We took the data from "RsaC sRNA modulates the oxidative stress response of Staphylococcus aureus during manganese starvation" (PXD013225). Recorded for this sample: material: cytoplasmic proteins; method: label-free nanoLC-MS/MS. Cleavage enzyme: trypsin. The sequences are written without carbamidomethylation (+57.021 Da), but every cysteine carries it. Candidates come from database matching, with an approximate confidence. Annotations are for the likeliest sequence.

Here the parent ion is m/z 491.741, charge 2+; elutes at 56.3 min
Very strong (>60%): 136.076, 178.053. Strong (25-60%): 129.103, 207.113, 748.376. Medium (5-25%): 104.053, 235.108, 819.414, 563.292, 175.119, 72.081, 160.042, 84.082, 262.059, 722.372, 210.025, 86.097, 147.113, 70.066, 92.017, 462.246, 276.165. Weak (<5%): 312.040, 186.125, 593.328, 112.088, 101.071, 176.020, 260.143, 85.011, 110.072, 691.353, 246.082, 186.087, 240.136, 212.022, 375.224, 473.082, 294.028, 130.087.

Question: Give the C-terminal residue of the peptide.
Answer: Residue: arginine (R).

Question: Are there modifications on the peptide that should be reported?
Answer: No reportable modification.

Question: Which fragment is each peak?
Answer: Y immonium (136.08), a2 (207.11), y6 (748.38), b2 (235.11), y7 (819.41), y4 (563.29), y1 (175.12), y3 (462.25), y2 (276.17), R-NH3 immonium (112.09), Q immonium (101.07), y5 (691.35), int. GQ (186.09)

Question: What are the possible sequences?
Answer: YAGQTWTR - 0.99

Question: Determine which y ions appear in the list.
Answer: y1, y2, y3, y4, y5, y6 and y7.

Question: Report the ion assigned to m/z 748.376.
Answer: The ion y6 accounts for m/z 748.376: the last 6 residues (GQTWTR), charge 1+.